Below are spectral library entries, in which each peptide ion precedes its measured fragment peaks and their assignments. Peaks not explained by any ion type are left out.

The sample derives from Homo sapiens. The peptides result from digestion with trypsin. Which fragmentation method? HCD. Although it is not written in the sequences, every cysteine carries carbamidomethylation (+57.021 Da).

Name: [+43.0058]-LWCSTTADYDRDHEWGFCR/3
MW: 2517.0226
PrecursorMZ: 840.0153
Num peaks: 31
129.10 22 a1
133.04 10 imm. C(cam)
136.08 5 imm. Y
157.10 7 b1
159.09 100 imm. W
175.12 10 y1
319.12 9 int WC-CO
343.18 12 b2
347.12 10 int WC
539.24 5 y4
631.78 29 y9++
689.29 6 y10++
725.32 17 y5
761.82 5 y11-H2O++
770.82 31 y11++
828.34 6 y12++
828.84 10 y12++ M+1
863.86 8 y13++
864.35 14 y13++ M+1
905.38 7 y14-H2O++
914.38 23 y14++
964.90 23 y15++
991.42 29 y7
999.42 6 y16-H2O++
999.92 9 y16-H2O++ M+1
1008.42 71 y16++
1079.43 6 y17-H2O++
1079.92 17 y17-NH3++
1088.43 54 y17++
1181.47 13 y18++
1181.98 24 y18++ M+1
How sure: 99%